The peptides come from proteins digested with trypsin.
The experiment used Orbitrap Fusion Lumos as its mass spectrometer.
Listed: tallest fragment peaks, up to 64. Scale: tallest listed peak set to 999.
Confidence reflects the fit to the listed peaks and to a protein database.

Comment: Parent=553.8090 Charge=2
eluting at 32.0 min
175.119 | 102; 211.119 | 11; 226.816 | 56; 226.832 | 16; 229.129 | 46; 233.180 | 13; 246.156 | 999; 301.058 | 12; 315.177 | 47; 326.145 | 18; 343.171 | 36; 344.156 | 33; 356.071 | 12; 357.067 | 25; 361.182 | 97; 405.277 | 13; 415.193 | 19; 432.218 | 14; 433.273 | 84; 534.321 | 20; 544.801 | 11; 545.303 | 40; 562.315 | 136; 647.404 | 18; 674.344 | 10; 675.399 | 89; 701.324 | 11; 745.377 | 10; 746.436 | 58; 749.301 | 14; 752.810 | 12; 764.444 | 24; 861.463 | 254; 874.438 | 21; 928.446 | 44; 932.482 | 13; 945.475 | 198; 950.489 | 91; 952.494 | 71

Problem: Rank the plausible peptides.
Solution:
1. (+304.21)-QELAN(+0.98)AR [confident, 99%]

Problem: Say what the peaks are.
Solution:
* 175.12 = y1
* 246.16 = y2
* 361.18 = y3
* 432.22 = y4
* 545.30 = y5
* 674.34 = y6
* 433.27 = b1
* 562.32 = b2
* 675.40 = b3
* 746.44 = b4
* 861.46 = b5
* 229.13 = y2-NH3
* 343.17 = y3-H2O
* 344.16 = y3-NH3
* 415.19 = y4-NH3
* 405.28 = a1
* 534.32 = a2
* 647.40 = a3
* 544.80 = precursor-H2O^2

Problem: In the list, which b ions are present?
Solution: b1, b2, b3, b4 and b5.